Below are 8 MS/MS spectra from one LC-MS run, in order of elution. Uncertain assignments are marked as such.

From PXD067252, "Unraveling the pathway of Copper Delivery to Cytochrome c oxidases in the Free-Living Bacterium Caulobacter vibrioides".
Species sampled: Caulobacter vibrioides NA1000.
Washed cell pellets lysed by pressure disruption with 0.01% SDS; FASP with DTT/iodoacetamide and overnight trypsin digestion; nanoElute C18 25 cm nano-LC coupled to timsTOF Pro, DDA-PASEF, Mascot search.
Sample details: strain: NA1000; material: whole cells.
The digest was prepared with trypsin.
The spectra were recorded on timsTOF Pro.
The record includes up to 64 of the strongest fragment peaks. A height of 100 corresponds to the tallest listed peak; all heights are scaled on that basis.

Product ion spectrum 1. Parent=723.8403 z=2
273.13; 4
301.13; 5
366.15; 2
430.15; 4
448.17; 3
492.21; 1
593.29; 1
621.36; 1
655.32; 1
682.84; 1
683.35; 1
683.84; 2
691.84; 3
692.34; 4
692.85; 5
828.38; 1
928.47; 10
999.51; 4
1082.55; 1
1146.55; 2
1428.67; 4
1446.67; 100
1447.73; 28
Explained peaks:
| m/z | ion |
|---|---|
| 273.13 | a2 |
| 301.13 | b2 |
| 430.15 | b3-H2O |
| 448.17 | b3 |
| 655.32 | y11²⁺ |
| 691.84 | p-CH4SO²⁺ |
| 692.34 | p-CH4SO²⁺ iso1 |
| 692.85 | p-CH4SO²⁺ iso2 |
| 928.47 | y8 |
| 999.51 | y9 |
| 1082.55 | y10-CH4SO |
| 1146.55 | y10 |
| 1446.67 | p |
Best hit: HYM[Oxidation]APEEALVDR - 90%
Mods: oxidation on M3
Monoisotopic mass: 1445.6609 Da
Intensity explained: 77%
Measured neutral mass: 1445.666 Da

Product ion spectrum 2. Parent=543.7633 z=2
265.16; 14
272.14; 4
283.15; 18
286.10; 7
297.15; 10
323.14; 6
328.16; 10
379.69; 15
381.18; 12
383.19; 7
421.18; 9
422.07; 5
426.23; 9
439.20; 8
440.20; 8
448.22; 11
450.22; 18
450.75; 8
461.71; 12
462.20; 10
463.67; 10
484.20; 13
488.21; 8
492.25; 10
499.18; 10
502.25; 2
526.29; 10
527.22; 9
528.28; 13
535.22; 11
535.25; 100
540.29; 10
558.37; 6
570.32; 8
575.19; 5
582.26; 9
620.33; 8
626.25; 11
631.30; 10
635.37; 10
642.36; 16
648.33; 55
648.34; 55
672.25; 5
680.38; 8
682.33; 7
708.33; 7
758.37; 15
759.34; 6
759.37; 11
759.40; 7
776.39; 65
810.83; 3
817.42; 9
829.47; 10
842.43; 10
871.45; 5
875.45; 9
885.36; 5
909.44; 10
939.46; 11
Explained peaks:
| m/z | ion |
|---|---|
| 283.15 | a2 |
| 379.69 | y7-H2O²⁺ |
| 421.18 | b3-H2O |
| 439.20 | b3 |
| 448.22 | y4 |
| 461.71 | y8-NH3²⁺ |
| 535.25 | y5 |
| 631.30 | y6-NH3 |
| 648.33 | y6 |
| 708.33 | b6-H2O |
| 758.37 | y7-H2O |
| 759.37 | y7-NH3 |
| 776.39 | y7 |
| 939.46 | y8 |
Best hit: FYQLSSEGR - 99%
Mods: none
Monoisotopic mass: 1085.5142 Da
Intensity explained: 43%
Measured neutral mass: 1085.512 Da

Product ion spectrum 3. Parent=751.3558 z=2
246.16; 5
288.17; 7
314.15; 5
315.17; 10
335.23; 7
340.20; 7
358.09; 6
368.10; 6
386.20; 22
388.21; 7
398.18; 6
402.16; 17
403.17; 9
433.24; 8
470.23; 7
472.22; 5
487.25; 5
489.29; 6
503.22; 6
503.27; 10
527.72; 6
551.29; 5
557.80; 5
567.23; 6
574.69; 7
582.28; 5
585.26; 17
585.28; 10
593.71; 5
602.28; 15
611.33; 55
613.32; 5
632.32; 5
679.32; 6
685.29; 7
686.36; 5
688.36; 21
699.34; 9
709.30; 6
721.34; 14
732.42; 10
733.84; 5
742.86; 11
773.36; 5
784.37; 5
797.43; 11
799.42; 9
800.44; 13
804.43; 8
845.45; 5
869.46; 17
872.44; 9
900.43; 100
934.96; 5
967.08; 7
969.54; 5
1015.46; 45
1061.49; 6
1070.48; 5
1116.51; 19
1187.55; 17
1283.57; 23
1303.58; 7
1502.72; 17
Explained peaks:
| m/z | ion |
|---|---|
| 246.16 | y2 |
| 315.17 | b3 |
| 386.20 | b4 |
| 470.23 | b5-NH3 |
| 487.25 | b5 |
| 503.27 | y4 |
| 585.26 | b6-NH3 |
| 585.28 | y11-H2O²⁺ |
| 602.28 | b6 |
| 688.36 | y6 |
| 699.34 | b7 |
| 742.86 | p-NH3²⁺ |
| 900.43 | y8 |
| 1015.46 | y9 |
| 1070.48 | b11 |
| 1116.51 | y10 |
| 1187.55 | y11 |
| 1283.57 | y12-H2O |
Best hit: TVNATDPDANAWAR - 99%
Mods: none
Monoisotopic mass: 1500.6957 Da
Intensity explained: 48%
Measured neutral mass: 1500.697 Da

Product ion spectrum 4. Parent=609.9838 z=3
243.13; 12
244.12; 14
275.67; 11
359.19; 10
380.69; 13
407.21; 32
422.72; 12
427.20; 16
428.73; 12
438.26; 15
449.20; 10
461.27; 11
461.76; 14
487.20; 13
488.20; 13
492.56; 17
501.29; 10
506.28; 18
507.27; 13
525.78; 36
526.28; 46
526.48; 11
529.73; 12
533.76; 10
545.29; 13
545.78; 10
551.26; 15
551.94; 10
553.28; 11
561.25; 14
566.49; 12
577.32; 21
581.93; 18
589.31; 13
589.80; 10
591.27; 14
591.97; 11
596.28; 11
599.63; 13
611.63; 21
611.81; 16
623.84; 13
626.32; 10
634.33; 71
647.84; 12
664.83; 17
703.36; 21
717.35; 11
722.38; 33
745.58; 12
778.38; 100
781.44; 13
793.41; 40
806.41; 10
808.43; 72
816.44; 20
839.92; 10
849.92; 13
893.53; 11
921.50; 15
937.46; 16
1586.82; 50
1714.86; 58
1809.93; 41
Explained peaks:
| m/z | ion |
|---|---|
| 243.13 | b2 |
| 380.69 | y8-H2O²⁺ |
| 407.21 | y3 |
| 461.27 | b8²⁺ |
| 506.28 | y4 |
| 525.78 | b9²⁺ |
| 526.28 | b9²⁺ iso1 |
| 545.29 | b10-H2O²⁺ |
| 545.78 | b10-NH3²⁺ |
| 577.32 | y5 |
| 626.32 | b12²⁺ |
| 634.33 | y6 |
| 664.83 | y13²⁺ |
| 703.36 | y7-H2O |
| 778.38 | y8 |
| 793.41 | y15²⁺ |
| 808.43 | b7 |
| 1714.86 | y16 |
Best hit: LETRPPNLEGSGAVTMR - 99%
Mods: none
Monoisotopic mass: 1826.9309 Da
Intensity explained: 47%
Measured neutral mass: 1826.930 Da

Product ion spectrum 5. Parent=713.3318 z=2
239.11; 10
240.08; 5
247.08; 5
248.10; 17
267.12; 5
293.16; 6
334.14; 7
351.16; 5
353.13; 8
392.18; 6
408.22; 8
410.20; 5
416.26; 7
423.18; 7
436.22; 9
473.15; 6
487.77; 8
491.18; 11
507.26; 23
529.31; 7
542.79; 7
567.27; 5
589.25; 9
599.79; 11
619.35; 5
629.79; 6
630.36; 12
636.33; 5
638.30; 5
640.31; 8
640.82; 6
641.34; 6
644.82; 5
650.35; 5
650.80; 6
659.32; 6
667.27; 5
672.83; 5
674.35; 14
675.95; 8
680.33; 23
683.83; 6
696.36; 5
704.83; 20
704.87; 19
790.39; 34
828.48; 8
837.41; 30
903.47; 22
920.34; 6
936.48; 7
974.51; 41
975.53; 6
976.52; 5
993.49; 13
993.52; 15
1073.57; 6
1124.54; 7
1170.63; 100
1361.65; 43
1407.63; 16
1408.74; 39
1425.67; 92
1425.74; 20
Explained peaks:
| m/z | ion |
|---|---|
| 410.20 | y6-H2O²⁺ |
| 416.26 | y3 |
| 589.25 | b6 |
| 674.35 | y5 |
| 704.83 | p-NH3²⁺ |
| 837.41 | y6 |
| 936.48 | y7 |
| 993.49 | y8 |
| 1124.54 | y9 |
Best hit: M[Oxidation]PGMGVYEEQIR - 80%; alternatively MPGM[Oxidation]GVYEEQIR - 10%
Measured neutral mass: 1424.649 Da
Probable second peptide in the scan: QQPVALC[Carbamidomethyl]TPGVTR, charge 2, m/z 713.88; its peaks: y5 529.31, y6 630.36, y7 790.39, y8 903.47, y9 974.51, y10 1073.57, y11 1170.63

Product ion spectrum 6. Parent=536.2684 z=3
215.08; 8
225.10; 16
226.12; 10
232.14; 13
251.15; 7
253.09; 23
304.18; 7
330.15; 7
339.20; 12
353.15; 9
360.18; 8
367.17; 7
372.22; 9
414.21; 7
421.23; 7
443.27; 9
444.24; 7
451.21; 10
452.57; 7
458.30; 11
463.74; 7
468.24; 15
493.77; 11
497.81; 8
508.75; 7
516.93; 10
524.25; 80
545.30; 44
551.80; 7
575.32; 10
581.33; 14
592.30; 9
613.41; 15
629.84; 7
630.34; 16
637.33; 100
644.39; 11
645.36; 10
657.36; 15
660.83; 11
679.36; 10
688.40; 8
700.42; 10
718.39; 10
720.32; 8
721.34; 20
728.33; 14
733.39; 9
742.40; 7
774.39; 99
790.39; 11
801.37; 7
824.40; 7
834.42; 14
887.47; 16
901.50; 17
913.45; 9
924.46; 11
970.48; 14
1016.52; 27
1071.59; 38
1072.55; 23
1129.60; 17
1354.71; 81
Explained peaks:
| m/z | ion |
|---|---|
| 225.10 | a2 |
| 226.12 | PQ internal |
| 232.14 | y2 |
| 251.15 | IH internal |
| 253.09 | b2 |
| 339.20 | PQI internal |
| 414.21 | HIY internal |
| 444.24 | y7²⁺ |
| 468.24 | PQIE internal |
| 508.75 | y8²⁺ |
| 524.25 | y4 |
| 581.33 | PQIEI internal |
| 637.33 | y5 |
| 720.32 | b6 |
| 774.39 | y6 |
| 887.47 | y7 |
| 970.48 | b8 |
| 1016.52 | y8 |
| 1129.60 | y9 |
| 1354.71 | y11 |
Best hit: DHPQIEIHIYEGR - 99%
Mods: none
Monoisotopic mass: 1605.7900 Da
Intensity explained: 53%
Measured neutral mass: 1605.783 Da

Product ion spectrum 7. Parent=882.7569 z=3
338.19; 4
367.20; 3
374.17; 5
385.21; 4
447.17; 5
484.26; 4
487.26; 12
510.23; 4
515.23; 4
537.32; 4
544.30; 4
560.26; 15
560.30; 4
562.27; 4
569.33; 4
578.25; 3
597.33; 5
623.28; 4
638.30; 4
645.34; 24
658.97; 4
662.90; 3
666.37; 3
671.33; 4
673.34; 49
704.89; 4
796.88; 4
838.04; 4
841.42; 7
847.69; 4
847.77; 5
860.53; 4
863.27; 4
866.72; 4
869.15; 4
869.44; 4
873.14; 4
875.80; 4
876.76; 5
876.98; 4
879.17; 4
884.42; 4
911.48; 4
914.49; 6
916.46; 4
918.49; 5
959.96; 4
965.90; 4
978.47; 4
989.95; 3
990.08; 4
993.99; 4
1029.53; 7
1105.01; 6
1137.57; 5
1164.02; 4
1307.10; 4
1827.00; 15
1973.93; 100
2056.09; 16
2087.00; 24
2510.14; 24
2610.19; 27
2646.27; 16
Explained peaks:
| m/z | ion |
|---|---|
| 338.19 | y2 |
| 374.17 | b3 |
| 385.21 | PSTV internal |
| 447.17 | MEW internal |
| 484.26 | WLPS internal |
| 510.23 | y4 |
| 560.26 | b4 |
| 645.34 | a5 |
| 673.34 | b5 |
| 841.42 | y7-H2O |
| 876.76 | p-H2O³⁺ |
| 978.47 | y18-H2O²⁺ |
| 1973.93 | y18 |
| 2087.00 | y19 |
| 2646.27 | p |
Best hit: LMEWLPSTVPSDDQTSIVHGDYR - 60%
Measured neutral mass: 2645.249 Da

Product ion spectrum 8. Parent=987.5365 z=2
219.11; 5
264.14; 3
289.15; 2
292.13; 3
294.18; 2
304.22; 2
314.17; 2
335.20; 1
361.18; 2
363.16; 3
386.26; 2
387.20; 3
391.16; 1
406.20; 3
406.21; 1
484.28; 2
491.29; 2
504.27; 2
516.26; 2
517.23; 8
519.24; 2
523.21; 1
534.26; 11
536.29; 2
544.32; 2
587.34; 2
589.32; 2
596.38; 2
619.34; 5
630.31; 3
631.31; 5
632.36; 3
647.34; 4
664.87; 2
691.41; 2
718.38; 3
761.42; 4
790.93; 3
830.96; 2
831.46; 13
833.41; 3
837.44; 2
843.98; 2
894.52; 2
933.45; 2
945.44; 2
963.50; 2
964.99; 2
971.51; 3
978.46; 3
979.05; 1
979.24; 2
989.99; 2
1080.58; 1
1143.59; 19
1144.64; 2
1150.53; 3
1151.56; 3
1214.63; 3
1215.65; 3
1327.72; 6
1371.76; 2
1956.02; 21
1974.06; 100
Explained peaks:
| m/z | ion |
|---|---|
| 264.14 | a2 |
| 292.13 | b2 |
| 387.20 | b3-H2O |
| 517.23 | b4-NH3 |
| 534.26 | b4 |
| 619.34 | a5 |
| 630.31 | b5-NH3 |
| 647.34 | b5 |
| 831.46 | b7 |
| 933.45 | y8 |
| 1143.59 | y10 |
| 1214.63 | y11 |
| 1327.72 | y12 |
Best hit: QYIEILAPITVEEGDKR - 90%
Mods: none
Monoisotopic mass: 1973.0470 Da
Intensity explained: 26%
Measured neutral mass: 1973.058 Da